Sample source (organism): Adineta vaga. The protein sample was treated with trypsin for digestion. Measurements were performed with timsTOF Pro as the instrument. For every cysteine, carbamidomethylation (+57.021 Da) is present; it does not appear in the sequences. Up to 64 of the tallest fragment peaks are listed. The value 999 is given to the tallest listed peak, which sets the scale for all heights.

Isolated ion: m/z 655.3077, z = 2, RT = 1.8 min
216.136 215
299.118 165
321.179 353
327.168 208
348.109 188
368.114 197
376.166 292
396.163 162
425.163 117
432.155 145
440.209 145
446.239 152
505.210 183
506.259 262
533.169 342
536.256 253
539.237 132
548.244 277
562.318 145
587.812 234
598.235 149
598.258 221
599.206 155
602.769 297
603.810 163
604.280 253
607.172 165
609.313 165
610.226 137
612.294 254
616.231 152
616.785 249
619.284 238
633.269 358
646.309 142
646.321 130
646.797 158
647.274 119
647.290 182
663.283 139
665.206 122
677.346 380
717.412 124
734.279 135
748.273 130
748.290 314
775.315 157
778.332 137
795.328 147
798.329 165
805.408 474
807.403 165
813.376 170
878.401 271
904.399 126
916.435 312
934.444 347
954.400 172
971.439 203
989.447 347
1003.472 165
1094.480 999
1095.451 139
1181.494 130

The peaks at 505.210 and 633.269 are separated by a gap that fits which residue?
Delta = 128.059; match: glutamine (Q) (residue mass 128.059).

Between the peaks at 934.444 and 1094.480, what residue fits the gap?
The spacing comes out at 160.036. That corresponds to cysteine (C) with carbamidomethylation, residue mass 160.031.

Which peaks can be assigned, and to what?
321.179 y3 +SSK; 562.318 y5 +LQ; 677.346 y6 +D; 805.408 y7 +Q; 934.444 y8 +E; 1094.480 y9 +C; 216.136 b2 +SK; 376.166 b3 +C; 505.210 b4 +E; 633.269 b5 +Q; 748.290 b6 +D; 989.447 b8 +LQ; 916.435 y8-H2O; 539.237 y9-NH3^2+; 616.231 b5-NH3; 971.439 b8-H2O; 646.309 p-H2O^2+; 646.797 p-NH3^2+; 533.169 int(CEQD)

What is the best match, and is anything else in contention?
- SKCEQDLQSSK (99%)

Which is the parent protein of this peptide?
BZIP domain-containing protein (EDS130_LOCUS12522, A0A813Y9G2, Adineta ricciae), residues 757 to 767.

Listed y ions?
y3, y5, y6, y7, y8 and y9.

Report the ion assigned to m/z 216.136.
The peak at m/z 216.136 is b2: the first 2 residues (SK), charge 1+.

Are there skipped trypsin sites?
Cleavage was missed after K2, for a total of 1.